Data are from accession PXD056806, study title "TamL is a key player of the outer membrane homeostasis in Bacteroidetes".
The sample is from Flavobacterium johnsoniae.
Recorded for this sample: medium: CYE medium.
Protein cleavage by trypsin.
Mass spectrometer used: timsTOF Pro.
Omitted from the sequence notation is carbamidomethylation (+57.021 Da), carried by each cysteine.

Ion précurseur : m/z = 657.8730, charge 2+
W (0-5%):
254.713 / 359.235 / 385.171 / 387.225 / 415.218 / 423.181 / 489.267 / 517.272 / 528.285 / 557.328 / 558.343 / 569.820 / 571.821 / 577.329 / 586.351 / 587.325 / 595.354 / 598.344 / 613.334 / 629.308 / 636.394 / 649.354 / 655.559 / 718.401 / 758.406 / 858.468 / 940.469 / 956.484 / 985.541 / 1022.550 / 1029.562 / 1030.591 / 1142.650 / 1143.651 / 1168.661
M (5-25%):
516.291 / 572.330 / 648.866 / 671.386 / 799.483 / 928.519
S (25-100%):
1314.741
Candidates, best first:
1. TAITEKNPIATR: 0.99
Mods: none; Elemental formula: C56H99N17O19; Calculated mass: 1313.7303 Da; Bonds covered: 6 of 11; Order taken from the database: T1-A2, P8-R12
Matched peaks: 387.225 = b4; 415.218 = internal-AITE; 571.821 = y10(2+); 598.344 = y11-18(2+); 648.866 = parent-18(2+); 649.354 = parent-17(2+); 671.386 = y6; 758.406 = b7; 799.483 = y7; 928.519 = y8; 1022.550 = b10-17; 1029.562 = y9; 1142.650 = y10; 1143.651 = y10 iso1; 1314.741 = parent